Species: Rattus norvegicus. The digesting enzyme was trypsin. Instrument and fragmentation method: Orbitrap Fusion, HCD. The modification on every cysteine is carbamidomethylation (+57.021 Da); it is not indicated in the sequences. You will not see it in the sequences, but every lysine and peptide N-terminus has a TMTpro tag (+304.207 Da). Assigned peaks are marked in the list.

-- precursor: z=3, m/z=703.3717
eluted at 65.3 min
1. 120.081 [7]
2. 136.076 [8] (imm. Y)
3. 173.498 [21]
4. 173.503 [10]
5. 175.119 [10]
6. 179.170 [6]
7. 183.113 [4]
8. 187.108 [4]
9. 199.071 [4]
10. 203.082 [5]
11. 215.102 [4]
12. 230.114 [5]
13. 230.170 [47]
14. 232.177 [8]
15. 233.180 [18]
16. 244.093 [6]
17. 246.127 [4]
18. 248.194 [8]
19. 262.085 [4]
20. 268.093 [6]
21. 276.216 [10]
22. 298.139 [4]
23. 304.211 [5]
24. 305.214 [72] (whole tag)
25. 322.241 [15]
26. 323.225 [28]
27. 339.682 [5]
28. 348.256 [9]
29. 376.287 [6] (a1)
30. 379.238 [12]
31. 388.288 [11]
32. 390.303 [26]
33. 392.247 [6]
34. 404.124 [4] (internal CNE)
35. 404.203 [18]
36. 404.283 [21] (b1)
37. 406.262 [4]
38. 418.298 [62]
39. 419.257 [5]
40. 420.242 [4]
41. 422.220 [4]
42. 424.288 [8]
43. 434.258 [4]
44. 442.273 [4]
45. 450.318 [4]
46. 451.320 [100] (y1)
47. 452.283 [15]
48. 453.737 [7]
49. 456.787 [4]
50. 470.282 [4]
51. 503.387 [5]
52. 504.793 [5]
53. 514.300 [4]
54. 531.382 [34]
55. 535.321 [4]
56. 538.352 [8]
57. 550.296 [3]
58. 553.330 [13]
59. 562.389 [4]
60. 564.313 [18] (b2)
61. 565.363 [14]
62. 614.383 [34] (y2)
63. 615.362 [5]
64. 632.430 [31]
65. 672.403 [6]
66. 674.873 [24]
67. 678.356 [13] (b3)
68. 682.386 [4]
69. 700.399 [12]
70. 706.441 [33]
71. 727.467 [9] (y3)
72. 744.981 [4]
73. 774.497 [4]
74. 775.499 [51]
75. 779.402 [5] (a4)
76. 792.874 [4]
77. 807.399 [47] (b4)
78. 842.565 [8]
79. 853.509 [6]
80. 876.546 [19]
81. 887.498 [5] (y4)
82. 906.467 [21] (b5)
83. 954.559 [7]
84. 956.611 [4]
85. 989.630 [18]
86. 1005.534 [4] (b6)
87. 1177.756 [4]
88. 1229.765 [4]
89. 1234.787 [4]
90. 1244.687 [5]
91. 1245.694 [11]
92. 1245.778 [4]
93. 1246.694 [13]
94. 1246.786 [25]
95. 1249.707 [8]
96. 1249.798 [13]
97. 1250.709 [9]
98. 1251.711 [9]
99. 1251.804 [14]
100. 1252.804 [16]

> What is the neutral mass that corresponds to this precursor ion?
2107.093 Da, where the mass equals 3 times (m/z − 1.00728).

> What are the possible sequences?
VCNEVVDTCLYK (very high, 99%)

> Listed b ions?
b1, b2, b3, b4, b5 and b6.

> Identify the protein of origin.
Protein phosphatase 1A (Ppm1a, P20650), residues 267 to 278.